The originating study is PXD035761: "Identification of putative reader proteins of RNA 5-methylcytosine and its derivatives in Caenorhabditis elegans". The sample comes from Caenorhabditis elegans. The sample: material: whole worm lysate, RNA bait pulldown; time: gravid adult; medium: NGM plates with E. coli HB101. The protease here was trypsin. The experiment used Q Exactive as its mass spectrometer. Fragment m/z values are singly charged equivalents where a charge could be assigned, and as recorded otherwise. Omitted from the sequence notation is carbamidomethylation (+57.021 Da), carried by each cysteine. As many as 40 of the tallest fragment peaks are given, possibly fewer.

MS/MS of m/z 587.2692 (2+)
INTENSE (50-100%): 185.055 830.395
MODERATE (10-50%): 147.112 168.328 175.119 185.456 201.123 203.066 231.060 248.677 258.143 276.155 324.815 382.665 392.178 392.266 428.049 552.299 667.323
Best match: DDLYDYLEK
Confidence: very high, 99%
Formula: C53H76N10O20
Share of listed intensity explained: 61%
Bonds covered: 6 of 8
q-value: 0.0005
Source protein: Nuclear anchorage protein 1 (anc-1, Q9N4M4)
Location: 8210-8218
Protein's organism: Caenorhabditis elegans
Neutral mass: 1172.524 Da
Peak annotations: y1 147.112, a2 203.066, b2 231.060, y2-H2O 258.143, y2 276.155, DLY internal 392.178, y4 552.299, y5 667.323, y6 830.395